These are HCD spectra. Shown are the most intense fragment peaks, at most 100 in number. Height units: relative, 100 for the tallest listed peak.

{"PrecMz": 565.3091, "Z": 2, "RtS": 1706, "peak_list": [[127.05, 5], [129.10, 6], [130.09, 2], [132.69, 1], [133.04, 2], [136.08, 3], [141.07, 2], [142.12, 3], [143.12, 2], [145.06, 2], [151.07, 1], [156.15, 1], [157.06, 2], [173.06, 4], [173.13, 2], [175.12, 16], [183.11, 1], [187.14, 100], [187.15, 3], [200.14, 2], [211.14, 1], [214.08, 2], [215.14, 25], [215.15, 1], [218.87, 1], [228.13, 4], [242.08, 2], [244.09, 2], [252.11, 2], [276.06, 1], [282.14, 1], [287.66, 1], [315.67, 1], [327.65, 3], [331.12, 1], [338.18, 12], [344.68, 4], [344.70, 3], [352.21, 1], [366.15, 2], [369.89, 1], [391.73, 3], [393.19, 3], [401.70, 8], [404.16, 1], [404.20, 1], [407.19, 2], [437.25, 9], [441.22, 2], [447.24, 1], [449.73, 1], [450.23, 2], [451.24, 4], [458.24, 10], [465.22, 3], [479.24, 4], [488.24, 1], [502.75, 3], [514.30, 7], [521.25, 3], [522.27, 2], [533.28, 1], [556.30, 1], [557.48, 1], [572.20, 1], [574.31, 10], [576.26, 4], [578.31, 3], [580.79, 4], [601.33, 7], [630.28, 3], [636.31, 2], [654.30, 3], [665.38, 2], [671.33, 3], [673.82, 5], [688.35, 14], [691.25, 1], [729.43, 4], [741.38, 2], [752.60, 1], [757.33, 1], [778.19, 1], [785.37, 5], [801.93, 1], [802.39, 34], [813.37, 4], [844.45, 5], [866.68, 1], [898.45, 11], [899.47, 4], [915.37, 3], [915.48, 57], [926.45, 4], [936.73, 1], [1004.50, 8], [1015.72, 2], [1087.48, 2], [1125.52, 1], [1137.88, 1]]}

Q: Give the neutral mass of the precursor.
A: M = (m/z − 1.00728) × 2 = 1128.604 Da.

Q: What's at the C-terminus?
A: R, arginine.

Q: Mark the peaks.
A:
* 175.12 = y_1
* 338.18 = y_2
* 437.25 = y_3
* 574.31 = y_4
* 287.66 = y_4 2+
* 688.35 = y_5
* 344.68 = y_5 2+
* 802.39 = y_6
* 401.70 = y_6 2+
* 915.48 = y_7
* 458.24 = y_7 2+
* 215.14 = b_2
* 556.30 = b_5
* 785.37 = y_6-NH3
* 393.19 = y_6-NH3 2+
* 898.45 = y_7-NH3
* 449.73 = y_7-NH3 2+
* 187.14 = a_2
* 200.14 = internal-LN-CO
* 228.13 = internal-LN
* 252.11 = internal-NH
* 366.15 = internal-NNH
* 465.22 = internal-NNHV
* 479.24 = internal-LNNH
* 136.08 = immonium Y

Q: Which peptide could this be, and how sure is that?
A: TILNNHVYR
Confidence: 0.99
Lower-ranked matches: none close